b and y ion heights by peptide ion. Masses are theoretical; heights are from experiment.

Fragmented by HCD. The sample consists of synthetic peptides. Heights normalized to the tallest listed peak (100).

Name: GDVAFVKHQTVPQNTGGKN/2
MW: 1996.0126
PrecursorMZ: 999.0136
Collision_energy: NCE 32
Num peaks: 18
261.156 7 y2
272.124 22 b3
318.177 7 y3
343.161 22 b4
375.199 12 y4
476.246 18 y5
490.230 24 b5
589.298 12 b6
590.289 17 y6
815.401 100 y8
914.469 9 y9
932.987 6 b18²⁺
982.510 22 b9
1015.517 6 y10
1083.558 12 b10
1182.627 40 b11
1280.634 16 y12
1408.729 11 y13

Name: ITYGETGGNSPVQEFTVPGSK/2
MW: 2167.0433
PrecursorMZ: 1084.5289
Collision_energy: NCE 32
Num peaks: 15
215.139 4 b2
234.145 5 y2
291.166 6 y3
388.219 100 y4
487.287 8 y5
564.266 2 b5
588.335 5 y6
735.404 5 y7
864.446 4 y8
980.432 2 b10
992.505 2 y9
1188.626 8 y11
1275.658 4 y12
1446.722 2 y14
1503.744 3 y15

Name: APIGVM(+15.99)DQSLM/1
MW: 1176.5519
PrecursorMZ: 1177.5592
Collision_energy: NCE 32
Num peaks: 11
150.058 7 y1
169.097 29 b2
282.181 28 b3
339.203 86 b4
438.271 100 b5
585.307 38 b6
700.333 51 b7
828.392 31 b8
915.424 24 b9
1028.508 19 b10
1106.522 19 y10

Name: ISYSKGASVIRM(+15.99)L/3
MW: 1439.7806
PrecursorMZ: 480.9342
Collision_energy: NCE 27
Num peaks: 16
201.123 13 b2
435.238 5 y3
495.792 9 y9²⁺
539.308 15 y10²⁺
548.323 10 y4
620.840 44 y11²⁺
647.391 3 y5
655.350 7 b12²⁺
664.356 100 y12²⁺
734.423 6 y6
794.404 2 b8
805.460 2 y7
862.482 14 y8
893.473 1 b9
990.576 1 y9
1077.609 1 y10